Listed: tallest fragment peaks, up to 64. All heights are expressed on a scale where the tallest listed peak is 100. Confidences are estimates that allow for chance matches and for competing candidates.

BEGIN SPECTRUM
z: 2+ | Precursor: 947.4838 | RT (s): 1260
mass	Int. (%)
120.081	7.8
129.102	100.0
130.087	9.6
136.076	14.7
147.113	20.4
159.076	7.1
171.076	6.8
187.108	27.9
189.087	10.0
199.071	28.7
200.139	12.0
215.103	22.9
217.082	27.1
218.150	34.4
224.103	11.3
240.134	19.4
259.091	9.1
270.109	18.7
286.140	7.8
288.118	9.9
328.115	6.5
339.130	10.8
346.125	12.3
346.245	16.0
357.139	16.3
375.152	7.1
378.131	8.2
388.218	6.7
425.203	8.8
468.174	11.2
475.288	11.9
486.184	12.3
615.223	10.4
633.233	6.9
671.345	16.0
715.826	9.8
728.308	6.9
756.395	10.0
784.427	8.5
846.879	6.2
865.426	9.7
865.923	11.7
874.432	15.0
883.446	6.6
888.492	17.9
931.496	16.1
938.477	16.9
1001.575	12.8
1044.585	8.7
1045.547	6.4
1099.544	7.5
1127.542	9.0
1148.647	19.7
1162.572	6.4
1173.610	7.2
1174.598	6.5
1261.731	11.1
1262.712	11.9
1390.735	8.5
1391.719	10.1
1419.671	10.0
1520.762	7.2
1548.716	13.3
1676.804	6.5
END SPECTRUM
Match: ESASEELFIRQEEKAK 0.99
Modifications: none
Monoisotopic mass: 1892.9480 Da
Explained intensity: 64%
Cleavages seen: 12 of 15
From protein: ATPase inhibitor, mitochondrial (AA0117_g9339, A0A177D7J9)
Position in protein: 51-66
Residues the ladder does not order: E1-S2, Q11-E12
Ion assignments:
120.081  imm(F)
129.102  y_1-H2O+
130.087  y_1-NH3+
147.113  y_1+
159.076  internal-SA
189.087  a_2+
199.071  b_2-H2O+
200.139  y_2-H2O+
217.082  b_2+
218.150  y_2+
259.091  internal-EE
270.109  b_3-H2O+
288.118  b_3+
328.115  internal-SEE-H2O
346.125  internal-SEE
346.245  y_3+
357.139  b_4-H2O+
375.152  b_4+
475.288  y_4+
486.184  b_5-H2O+
615.223  b_6-H2O+
633.233  b_6+
728.308  b_7-H2O+
865.426  b_15-H2O++
865.923  b_15-NH3++
874.432  b_15++
888.492  y_7+
938.477  parent-H2O++
1001.575  y_8+
1148.647  y_9+
1162.572  b_10+
1261.731  y_10+
1419.671  b_12+
1548.716  b_13+
1676.804  b_14+

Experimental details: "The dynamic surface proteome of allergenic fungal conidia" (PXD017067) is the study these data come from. The study profiles surface-exposed and secreted proteins of allergenic fungal conidia by trypsin shaving, comparing the Aspergillus fumigatus surface proteome across growth temperatures and germination stages, and extends the comparison to Alternaria alternata, Penicillium rubens and Cladosporium herbarum. The protein sample was treated with trypsin for digestion. Instrument used: Q Exactive.